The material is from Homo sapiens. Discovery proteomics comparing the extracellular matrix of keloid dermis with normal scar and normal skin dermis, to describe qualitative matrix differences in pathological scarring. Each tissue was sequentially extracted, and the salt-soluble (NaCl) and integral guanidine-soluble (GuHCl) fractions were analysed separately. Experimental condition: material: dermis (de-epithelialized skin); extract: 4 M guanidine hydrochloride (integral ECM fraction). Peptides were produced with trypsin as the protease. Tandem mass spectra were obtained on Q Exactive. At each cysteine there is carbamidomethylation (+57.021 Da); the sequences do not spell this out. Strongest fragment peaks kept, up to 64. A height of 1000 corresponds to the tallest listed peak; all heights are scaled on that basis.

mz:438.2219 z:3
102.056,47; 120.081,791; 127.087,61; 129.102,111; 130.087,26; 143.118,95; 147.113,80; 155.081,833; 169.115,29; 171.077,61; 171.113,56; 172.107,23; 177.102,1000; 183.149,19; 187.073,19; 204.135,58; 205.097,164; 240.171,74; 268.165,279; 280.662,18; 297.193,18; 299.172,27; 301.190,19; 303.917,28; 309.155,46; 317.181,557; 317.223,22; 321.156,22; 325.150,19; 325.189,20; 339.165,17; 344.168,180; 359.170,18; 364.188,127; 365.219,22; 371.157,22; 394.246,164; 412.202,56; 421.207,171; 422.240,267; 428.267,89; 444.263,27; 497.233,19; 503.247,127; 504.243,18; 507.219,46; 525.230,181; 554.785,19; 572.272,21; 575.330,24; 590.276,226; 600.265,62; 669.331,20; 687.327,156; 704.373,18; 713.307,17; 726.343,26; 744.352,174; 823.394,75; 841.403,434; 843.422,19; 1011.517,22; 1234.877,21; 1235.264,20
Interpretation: GFPGLPGPSGEP[Oxidation]GK (moderate)
Fragment ions: {"imm(E)": 102.06, "imm(F)": 120.08, "internal PG-CO": 127.09, "y1-H2O": 129.10, "y1-NH3": 130.09, "internal GL-CO": 143.12, "y1": 147.11, "internal PG": 155.08, "internal P[Oxidation]G": 171.08, "internal GL": 171.11, "a2": 177.10, "internal GE": 187.07, "y2": 204.14, "b2": 205.10, "internal PGL": 268.17, "y3-H2O": 299.17, "y3": 317.18, "internal GLPG": 325.19, "internal PGPS": 339.17, "y7^2": 344.17, "b4": 359.17, "internal PGLP": 365.22, "internal PSGE": 371.16, "y9-H2O^2": 412.20, "y9^2": 421.21, "internal PGLPG": 422.24, "y5": 503.25, "internal PGPSGE": 525.23, "y12^2": 554.79, "y6-H2O": 572.27, "y6": 590.28, "y7": 687.33, "y8-H2O": 726.34, "y8": 744.35, "y9-H2O": 823.39, "y9": 841.40, "y11": 1011.52}